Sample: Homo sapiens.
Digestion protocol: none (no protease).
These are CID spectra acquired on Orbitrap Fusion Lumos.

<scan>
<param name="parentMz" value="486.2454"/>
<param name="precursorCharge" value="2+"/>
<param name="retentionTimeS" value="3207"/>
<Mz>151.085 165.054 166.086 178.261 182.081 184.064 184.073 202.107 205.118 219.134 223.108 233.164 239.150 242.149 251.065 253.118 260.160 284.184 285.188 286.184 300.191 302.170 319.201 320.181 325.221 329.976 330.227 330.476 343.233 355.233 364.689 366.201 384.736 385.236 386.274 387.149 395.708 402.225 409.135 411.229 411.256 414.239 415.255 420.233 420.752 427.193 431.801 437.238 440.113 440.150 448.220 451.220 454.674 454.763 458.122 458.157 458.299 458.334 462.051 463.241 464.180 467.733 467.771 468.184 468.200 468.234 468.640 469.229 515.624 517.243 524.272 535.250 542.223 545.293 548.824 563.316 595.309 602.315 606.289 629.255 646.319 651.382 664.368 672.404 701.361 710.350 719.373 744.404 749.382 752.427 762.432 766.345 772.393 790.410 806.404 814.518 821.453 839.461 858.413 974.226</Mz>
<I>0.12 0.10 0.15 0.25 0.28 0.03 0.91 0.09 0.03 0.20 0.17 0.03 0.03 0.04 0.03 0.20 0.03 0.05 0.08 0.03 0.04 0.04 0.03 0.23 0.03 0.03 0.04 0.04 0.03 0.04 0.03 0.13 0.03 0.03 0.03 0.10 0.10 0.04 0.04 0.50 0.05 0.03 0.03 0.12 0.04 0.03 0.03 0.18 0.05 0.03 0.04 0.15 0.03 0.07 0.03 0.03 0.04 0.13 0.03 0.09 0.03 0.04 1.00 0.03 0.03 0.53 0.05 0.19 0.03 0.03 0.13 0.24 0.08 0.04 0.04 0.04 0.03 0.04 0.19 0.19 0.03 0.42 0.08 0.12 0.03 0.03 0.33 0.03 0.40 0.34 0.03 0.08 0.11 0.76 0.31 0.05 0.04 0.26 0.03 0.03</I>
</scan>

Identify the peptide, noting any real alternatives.
FTQASALAY (secure, 99%)

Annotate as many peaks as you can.
182.081 = y1, 253.118 = y2, 366.201 = y3, 437.238 = y4, 448.220 = b4, 517.243 = b5-18, 524.272 = y5, 535.250 = b5, 595.309 = y6, 606.289 = b6, 701.361 = b7-18, 719.373 = b7, 772.393 = b8-18, 790.410 = b8, 806.404 = y8-18

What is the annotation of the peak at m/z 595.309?
m/z: 595.309 | Ion: y6 | Description: the last 6 residues (ASALAY), charge 1+

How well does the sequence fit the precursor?
The calculated m/z equals 486.2453; accordingly, the error equals +0.3 ppm.